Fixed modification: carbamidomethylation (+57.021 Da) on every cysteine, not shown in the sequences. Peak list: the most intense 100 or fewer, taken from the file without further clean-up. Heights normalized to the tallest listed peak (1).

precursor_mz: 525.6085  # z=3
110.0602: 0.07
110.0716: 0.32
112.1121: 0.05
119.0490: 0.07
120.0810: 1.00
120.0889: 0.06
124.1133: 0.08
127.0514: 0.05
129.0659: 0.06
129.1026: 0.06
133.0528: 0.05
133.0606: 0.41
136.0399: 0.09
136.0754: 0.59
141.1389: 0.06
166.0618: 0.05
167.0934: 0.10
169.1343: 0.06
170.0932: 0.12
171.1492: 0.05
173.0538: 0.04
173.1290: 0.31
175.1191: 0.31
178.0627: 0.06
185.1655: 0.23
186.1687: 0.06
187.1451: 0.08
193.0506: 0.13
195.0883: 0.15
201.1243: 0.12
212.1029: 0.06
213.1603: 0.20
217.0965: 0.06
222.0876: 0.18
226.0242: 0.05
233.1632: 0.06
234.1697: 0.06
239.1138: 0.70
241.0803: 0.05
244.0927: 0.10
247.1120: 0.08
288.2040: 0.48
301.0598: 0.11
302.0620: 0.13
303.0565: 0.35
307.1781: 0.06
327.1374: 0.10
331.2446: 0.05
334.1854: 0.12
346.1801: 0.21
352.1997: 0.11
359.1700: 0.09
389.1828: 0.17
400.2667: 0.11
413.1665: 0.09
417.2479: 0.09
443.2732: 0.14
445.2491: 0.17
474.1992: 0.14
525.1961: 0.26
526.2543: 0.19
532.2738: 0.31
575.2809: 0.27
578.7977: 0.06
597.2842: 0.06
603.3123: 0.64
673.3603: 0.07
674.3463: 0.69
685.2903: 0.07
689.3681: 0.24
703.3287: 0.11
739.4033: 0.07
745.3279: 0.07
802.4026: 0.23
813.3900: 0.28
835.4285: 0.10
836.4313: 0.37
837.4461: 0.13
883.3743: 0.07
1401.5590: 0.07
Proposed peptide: VVM(ox)VVEEVAADELR
Confidence in the match: 99%
Close rivals: nothing close
Error: +1.0 ppm
Explained intensity: 24%
Backbone bonds with an ion: 10 of 13
Protein's organism: Pseudomonas aeruginosa
Peaks accounted for:
a2+: 171.1492
y1+: 175.1191
y2+: 288.2040
b3+: 346.1801
y3+: 417.2479
b4+: 445.2491
y4+: 532.2738
y5+: 603.3123
b6+: 673.3603
y6+: 674.3463
b7+: 802.4026

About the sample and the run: Organism of origin: Pseudomonas aeruginosa BWHPSA046. Conditions of this sample: strain: PAO1; material: total cell lysate; extract: streptavidin enrichment of desthiobiotin-clicked proteins. Cleavage enzyme: trypsin. For these measurements the instrument was Q Exactive Plus. The peak lists were processed by MaxQuant, which moves fragments of known charge to their 1+ m/z.